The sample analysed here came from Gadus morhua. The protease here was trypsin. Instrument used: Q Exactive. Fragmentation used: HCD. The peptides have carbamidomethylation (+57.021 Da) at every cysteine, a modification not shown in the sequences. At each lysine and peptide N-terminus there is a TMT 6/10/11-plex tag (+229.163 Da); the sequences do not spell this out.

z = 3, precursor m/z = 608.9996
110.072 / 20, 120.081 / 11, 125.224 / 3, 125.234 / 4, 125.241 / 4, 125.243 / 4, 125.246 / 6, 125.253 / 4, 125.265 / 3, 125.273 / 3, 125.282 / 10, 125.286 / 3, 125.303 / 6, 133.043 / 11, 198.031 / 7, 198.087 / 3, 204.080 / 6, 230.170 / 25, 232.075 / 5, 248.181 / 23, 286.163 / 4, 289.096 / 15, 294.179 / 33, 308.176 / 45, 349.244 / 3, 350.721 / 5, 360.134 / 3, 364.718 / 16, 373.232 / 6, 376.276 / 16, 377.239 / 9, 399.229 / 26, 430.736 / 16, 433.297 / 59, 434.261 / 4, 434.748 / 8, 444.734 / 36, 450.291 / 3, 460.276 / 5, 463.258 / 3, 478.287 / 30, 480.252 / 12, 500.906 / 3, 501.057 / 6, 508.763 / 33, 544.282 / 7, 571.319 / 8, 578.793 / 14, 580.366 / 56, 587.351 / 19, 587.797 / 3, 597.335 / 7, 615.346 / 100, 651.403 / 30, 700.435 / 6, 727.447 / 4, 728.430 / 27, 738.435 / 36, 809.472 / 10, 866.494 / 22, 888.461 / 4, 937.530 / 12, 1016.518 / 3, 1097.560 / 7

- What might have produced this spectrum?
  FTHICAGASAFGK (confidence 0.99)

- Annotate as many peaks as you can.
    110.07 Imm-H
  120.08 Imm-F
  133.04 Imm-C(cam)
  204.08 internal CA-CO
  230.17 whole tag
  232.08 internal CA
  289.10 internal CAG
  308.18 b3 2+
  349.24 a1
  360.13 internal CAGA
  364.72 b4 2+
  376.28 y1
  377.24 b1
  433.30 y2
  444.73 b5 2+
  450.29 a2
  460.28 b2-H2O
  478.29 b2
  480.25 b6 2+
  508.76 b7 2+
  544.28 b8 2+
  578.79 b9-H2O 2+
  580.37 y3
  587.35 a3
  587.80 b9 2+
  597.34 b3-H2O
  615.35 b3
  651.40 y4
  700.44 a4
  728.43 b4
  738.44 y5
  809.47 y6
  866.49 y7
  888.46 b5
  937.53 y8
  1016.52 b7
  1097.56 y9